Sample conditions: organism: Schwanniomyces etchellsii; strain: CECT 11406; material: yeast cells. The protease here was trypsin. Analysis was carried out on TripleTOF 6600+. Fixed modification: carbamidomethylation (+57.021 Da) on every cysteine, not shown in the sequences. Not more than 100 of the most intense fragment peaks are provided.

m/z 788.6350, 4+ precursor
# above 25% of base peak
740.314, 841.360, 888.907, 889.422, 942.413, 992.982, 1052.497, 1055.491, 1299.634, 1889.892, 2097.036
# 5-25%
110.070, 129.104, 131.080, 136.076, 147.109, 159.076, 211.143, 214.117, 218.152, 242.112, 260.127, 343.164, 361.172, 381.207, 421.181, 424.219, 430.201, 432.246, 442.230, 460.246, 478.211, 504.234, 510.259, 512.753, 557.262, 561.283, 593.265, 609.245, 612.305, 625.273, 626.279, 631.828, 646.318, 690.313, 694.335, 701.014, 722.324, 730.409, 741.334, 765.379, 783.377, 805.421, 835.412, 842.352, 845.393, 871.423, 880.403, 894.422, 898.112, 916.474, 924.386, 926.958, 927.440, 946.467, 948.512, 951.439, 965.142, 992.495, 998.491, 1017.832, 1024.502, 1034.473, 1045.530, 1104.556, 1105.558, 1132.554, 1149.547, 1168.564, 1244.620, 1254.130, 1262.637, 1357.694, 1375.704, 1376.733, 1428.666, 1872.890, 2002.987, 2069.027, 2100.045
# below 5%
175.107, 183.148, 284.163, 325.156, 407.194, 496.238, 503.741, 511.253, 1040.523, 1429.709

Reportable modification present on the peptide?
None.

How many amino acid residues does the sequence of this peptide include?
28 amino acid residues.

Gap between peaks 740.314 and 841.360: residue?
The gap is 101.046, which matches threonine (T), residue mass 101.048.

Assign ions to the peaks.
218.152 (y2 +AK); 381.207 (y3 +Y); 510.259 (y4 +E); 625.273 (y5 +D); 740.314 (y6 +D); 841.360 (y7 +T); 421.181 (y7^2); 942.413 (y8 +T); 1055.491 (y9 +I); 1168.564 (y10 +I); 1299.634 (y11 +M); 1428.666 (y12 +E); 888.907 (y15^2 +PNH); 1889.892 (y16 +L); 2002.987 (y17 +I); 2100.045 (y18 +P); 898.112 (y23^3); 998.491 (y26^3 +TTV); 159.076 (b2 +TG); 260.127 (b3 +T); 361.172 (b4 +T); 460.246 (b5 +V); 889.422 (b9); 1052.497 (b10 +Y); 1149.547 (b11 +P); 1262.637 (b12 +I); 631.828 (b12^2); 1375.704 (b13 +L); 926.958 (b17^2); 992.495 (b18^2 +M); 2097.036 (b19 +I); 1105.558 (b20^2 +I); 129.104 (y1-18); 924.386 (y8-18); 880.403 (y15-17^2); 1872.890 (y16-17); 992.982 (y17-18^2); 242.112 (b3-18); 343.164 (b4-18); 442.230 (b5-18); 871.423 (b9-18); 1034.473 (b10-18); 1244.620 (b12-18); 1357.694 (b13-18); 1040.523 (b19-17^2); 131.080 (a2); 432.246 (a5); 1024.502 (a10); 183.148 (PI-28 internal); 211.143 (PI internal); 407.194 (KDY internal); 609.245 (PNHEM internal); 110.070 (H immonium); 136.076 (Y immonium)

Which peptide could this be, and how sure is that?
1. TGTTVGEKDYPILPNHEMIITTDDEYAK (0.99)